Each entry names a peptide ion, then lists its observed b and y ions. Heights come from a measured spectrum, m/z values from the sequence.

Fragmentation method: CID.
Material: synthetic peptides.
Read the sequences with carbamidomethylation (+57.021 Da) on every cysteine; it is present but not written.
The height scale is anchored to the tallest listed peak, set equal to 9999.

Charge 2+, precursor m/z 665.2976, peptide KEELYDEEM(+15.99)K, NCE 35
m_z 1201.493 intensity 9999 label y9;
m_z 601.250 intensity 9599 label y9^2;
m_z 552.233 intensity 9301 label y4;
m_z 1036.447 intensity 7001 label b8;
m_z 387.187 intensity 6801 label b3;
m_z 778.362 intensity 6699 label b6;
m_z 500.271 intensity 5400 label b4;
m_z 943.408 intensity 5400 label y7;
m_z 1183.482 intensity 5097 label b9;
m_z 830.324 intensity 4099 label y6;
m_z 1072.450 intensity 3701 label y8;
m_z 907.404 intensity 3300 label b7;
m_z 294.148 intensity 2900 label y2;
m_z 423.191 intensity 2400 label y3;
m_z 472.207 intensity 2300 label y7^2;
m_z 536.729 intensity 1899 label y8^2;
m_z 592.245 intensity 1899 label b9^2;
m_z 332.171 intensity 1700 label b5^2;
m_z 518.727 intensity 1400 label b8^2;
m_z 258.145 intensity 1300 label b2;
m_z 454.206 intensity 400 label b7^2

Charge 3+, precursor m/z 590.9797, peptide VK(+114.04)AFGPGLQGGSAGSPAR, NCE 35
m_z 487.262 intensity 9999 label y5;
m_z 642.838 intensity 8700 label b13^2;
m_z 759.374 intensity 7099 label y9;
m_z 506.782 intensity 5200 label b9^2;
m_z 558.299 intensity 3899 label y6;
m_z 442.753 intensity 3200 label b8^2;
m_z 714.865 intensity 3000 label b15^2;
m_z 607.320 intensity 2800 label b12^2;
m_z 671.349 intensity 2400 label b14^2;
m_z 535.293 intensity 2199 label b10^2;
m_z 884.499 intensity 2199 label b8;
m_z 343.209 intensity 2099 label y3;
m_z 430.241 intensity 2099 label y4;
m_z 444.220 intensity 2099 label y10^2;
m_z 702.353 intensity 2099 label y8;
m_z 645.331 intensity 1700 label y7;
m_z 771.415 intensity 1600 label b7;
m_z 560.319 intensity 1400 label b4;
m_z 563.804 intensity 1200 label b11^2;
m_z 606.310 intensity 1200 label y14^2;
m_z 887.433 intensity 1100 label y10;
m_z 617.341 intensity 1000 label b5;
m_z 342.214 intensity 900 label b2;
m_z 577.799 intensity 800 label y13^2;
m_z 679.844 intensity 600 label y15^2;
m_z 413.251 intensity 500 label b3;
m_z 1012.557 intensity 500 label b9;
m_z 386.211 intensity 300 label b7^2;
m_z 500.762 intensity 300 label y11^2;
m_z 380.191 intensity 200 label y9^2;
m_z 529.273 intensity 200 label y12^2;
m_z 323.169 intensity 100 label y7^2;
m_z 763.392 intensity 100 label b16^2;
m_z 798.910 intensity 100 label b17^2

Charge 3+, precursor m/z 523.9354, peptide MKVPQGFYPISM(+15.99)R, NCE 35
m_z 619.323 intensity 9999 label y5;
m_z 476.241 intensity 8398 label b8^2;
m_z 310.165 intensity 6801 label y5^2;
m_z 951.476 intensity 2600 label b8;
m_z 655.832 intensity 2500 label y11^2;
m_z 391.697 intensity 2400 label y6^2;
m_z 606.298 intensity 1700 label y10^2;
m_z 409.186 intensity 1600 label y3;
m_z 394.710 intensity 1400 label b7^2;
m_z 782.387 intensity 1300 label y6;
m_z 788.412 intensity 1000 label b7;
m_z 719.879 intensity 900 label y12^2;
m_z 359.211 intensity 600 label b3;
m_z 260.143 intensity 500 label b2;
m_z 581.310 intensity 500 label b10^2;
m_z 584.323 intensity 400 label b5;
m_z 465.231 intensity 300 label y7^2;
m_z 493.742 intensity 300 label y8^2;
m_z 261.639 intensity 200 label y4^2;
m_z 322.154 intensity 200 label y2;
m_z 641.344 intensity 200 label b6;
m_z 698.344 intensity 200 label b12^2;
m_z 557.771 intensity 100 label y9^2

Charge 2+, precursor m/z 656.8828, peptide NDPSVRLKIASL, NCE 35
m_z 542.348 intensity 9999 label y10^2;
m_z 512.301 intensity 600 label b9^2;
m_z 547.819 intensity 400 label b10^2;
m_z 599.861 intensity 400 label y11^2;
m_z 910.510 intensity 400 label b8;
m_z 591.336 intensity 300 label b11^2;
m_z 1083.688 intensity 300 label y10;
m_z 1023.595 intensity 200 label b9;
m_z 219.134 intensity 100 label y2;
m_z 230.077 intensity 100 label b2;
m_z 782.416 intensity 100 label b7;
m_z 800.535 intensity 100 label y7

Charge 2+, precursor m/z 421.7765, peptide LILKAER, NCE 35
m_z 616.378 intensity 9999 label y5;
m_z 308.692 intensity 5097 label y5^2;
m_z 503.294 intensity 3701 label y4;
m_z 375.199 intensity 3300 label y3;
m_z 227.175 intensity 3200 label b2;
m_z 365.235 intensity 2300 label y6^2;
m_z 668.434 intensity 2099 label b6;
m_z 175.119 intensity 1999 label y1;
m_z 340.259 intensity 600 label b3;
m_z 304.162 intensity 400 label y2;
m_z 334.721 intensity 300 label b6^2;
m_z 539.392 intensity 300 label b5;
m_z 252.150 intensity 200 label y4^2;
m_z 468.354 intensity 200 label b4;
m_z 729.462 intensity 200 label y6